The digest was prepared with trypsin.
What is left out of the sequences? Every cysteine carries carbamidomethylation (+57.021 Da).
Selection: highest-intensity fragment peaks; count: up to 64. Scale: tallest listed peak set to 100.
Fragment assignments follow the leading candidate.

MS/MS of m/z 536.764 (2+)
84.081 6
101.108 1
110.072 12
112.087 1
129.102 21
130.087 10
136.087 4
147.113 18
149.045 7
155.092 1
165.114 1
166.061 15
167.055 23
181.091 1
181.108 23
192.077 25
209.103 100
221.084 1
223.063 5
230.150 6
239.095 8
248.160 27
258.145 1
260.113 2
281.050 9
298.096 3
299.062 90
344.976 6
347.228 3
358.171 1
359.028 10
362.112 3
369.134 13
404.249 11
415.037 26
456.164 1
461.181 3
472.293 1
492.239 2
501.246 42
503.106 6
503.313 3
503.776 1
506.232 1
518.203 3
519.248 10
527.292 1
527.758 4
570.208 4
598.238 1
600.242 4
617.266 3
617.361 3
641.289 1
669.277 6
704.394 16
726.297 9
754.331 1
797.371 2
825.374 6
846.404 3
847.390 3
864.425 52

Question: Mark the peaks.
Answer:
84.081: immonium K-17
101.108: immonium K
110.072: immonium H
129.102: y1-18
130.087: y1-17
147.113: y1
181.108: a2
209.103: b2
230.150: y2-18
248.160: y2
258.145: GVT internal
298.096: HC internal
347.228: y3
358.171: SNVG internal
362.112: CSN internal
369.134: b3
404.249: y4
456.164: b4
461.181: CSNV internal
492.239: y9-18(2+)
501.246: y9(2+)
503.313: y5
527.758: parent-18(2+)
570.208: b5
617.361: y6
669.277: b6
704.394: y7
726.297: b7
797.371: a8
825.374: b8
847.390: y8-17
864.425: y8

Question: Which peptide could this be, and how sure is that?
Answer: AHCSNVGVTK (secure, 99%)

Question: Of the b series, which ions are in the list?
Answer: b2, b3, b4, b5, b6, b7 and b8.

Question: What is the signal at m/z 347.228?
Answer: For m/z 347.228, the assignment is y3: the last 3 residues (VTK), charge 1+.

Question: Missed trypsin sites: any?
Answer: Zero missed sites.

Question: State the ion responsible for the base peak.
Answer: What appears at m/z 209.103 is b2, namely the first 2 residues (AH), charge 1+.